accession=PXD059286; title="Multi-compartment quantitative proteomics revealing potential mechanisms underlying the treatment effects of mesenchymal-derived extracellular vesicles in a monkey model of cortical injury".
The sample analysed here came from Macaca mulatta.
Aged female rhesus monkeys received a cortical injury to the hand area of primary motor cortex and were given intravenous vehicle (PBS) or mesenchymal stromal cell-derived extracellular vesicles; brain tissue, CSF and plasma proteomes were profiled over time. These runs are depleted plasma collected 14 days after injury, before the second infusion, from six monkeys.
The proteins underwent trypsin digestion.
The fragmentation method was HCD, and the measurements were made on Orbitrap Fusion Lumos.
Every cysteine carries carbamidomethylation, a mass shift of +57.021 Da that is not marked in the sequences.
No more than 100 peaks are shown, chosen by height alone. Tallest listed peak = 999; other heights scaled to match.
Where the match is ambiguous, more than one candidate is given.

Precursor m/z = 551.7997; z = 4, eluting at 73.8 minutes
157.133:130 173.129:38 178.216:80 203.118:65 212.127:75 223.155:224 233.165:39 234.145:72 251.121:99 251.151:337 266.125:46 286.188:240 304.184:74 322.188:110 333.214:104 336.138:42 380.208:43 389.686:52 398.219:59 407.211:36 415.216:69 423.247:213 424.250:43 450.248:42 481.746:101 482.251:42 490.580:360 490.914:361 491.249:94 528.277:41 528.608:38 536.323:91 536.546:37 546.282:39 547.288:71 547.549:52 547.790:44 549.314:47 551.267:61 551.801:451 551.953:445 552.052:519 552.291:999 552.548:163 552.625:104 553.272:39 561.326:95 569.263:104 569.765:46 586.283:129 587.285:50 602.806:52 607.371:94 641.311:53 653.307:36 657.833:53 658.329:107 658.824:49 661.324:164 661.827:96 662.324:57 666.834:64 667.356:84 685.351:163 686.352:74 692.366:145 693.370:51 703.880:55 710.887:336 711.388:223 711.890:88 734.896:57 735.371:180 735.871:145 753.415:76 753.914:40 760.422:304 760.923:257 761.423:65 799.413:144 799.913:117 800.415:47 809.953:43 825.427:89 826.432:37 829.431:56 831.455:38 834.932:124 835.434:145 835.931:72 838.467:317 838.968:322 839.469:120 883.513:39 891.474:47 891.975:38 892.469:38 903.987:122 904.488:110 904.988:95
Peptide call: HLFMGVVSLRSPSGEALHPR[+14.0157]
Reliability: 90%
Chemical formula: C98H158N30O26S
Calculated monoisotopic mass: 2203.1684 Da
Precursor mass error: +0.6 ppm
Share of listed intensity explained: 51%
Cleavages seen: 11 of 19
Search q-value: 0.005
Neutral mass: 2203.170 Da
Stretches of unproven order: H1-L2, S8-G14, P19-R20
Fragment matches:
212.127	y3 2+
223.155	a2
251.151	b2
286.188	y2
304.184	y5 2+
322.188	internal ALH
336.138	internal FMG
380.208	b3-H2O
398.219	b3
423.247	y3
424.250	y3 M+1
547.549	p-NH3 4+
551.801	p 4+
552.052	p 4+ M+1
586.283	b5
587.285	b5 M+1
607.371	y5
685.351	b6
686.352	b6 M+1
710.887	y13 2+
711.388	y13 2+ M+1
711.890	y13 2+ M+2
734.896	b14 2+
760.422	y14 2+
760.923	y14 2+ M+1
761.423	y14 2+ M+2
799.413	b15 2+
799.913	b15 2+ M+1
800.415	b15 2+ M+2
809.953	y15 2+
834.932	b16 2+
835.434	b16 2+ M+1
835.931	b16 2+ M+2
838.467	y16 2+
838.968	y16 2+ M+1
839.469	y16 2+ M+2
891.474	b17 2+
891.975	b17 2+ M+1
892.469	b17 2+ M+2
903.987	y17 2+
904.488	y17 2+ M+1
904.988	y17 2+ M+2